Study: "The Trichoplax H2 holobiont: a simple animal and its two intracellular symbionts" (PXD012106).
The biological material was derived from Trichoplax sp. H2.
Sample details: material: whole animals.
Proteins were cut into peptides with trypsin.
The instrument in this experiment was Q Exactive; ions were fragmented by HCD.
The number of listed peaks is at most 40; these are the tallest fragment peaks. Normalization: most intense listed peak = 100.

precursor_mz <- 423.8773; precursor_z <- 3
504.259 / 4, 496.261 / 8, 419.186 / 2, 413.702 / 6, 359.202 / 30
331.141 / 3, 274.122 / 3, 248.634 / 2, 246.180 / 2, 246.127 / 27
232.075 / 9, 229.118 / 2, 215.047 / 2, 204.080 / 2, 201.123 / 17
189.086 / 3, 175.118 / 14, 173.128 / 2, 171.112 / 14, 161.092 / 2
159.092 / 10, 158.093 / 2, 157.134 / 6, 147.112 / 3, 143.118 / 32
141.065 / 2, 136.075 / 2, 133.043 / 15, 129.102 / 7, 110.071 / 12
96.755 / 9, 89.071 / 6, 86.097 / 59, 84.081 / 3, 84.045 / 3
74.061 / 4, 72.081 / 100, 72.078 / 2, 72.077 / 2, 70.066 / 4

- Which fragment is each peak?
  175.12  y1
359.20  y3
496.26  y4
248.63  y4 2+
413.70  y7 2+
171.11  b2
331.14  b3
158.09  y1-NH3
143.12  a2
204.08  internal AC[Carbamidomethyl]-CO
232.08  internal AC[Carbamidomethyl]
246.13  internal C[Carbamidomethyl]I-CO
274.12  internal C[Carbamidomethyl]I
70.07  P immonium
72.08  V immonium
86.10  L/I immonium
110.07  H immonium
133.04  C(cam) immonium
159.09  W immonium

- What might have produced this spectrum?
  VAC[Carbamidomethyl]IGSWHPSR
How sure: 99%

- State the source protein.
  60S ribosomal protein L3 (TRIADDRAFT_63703, B3RMI6, Trichoplax adhaerens), residues 257 to 267.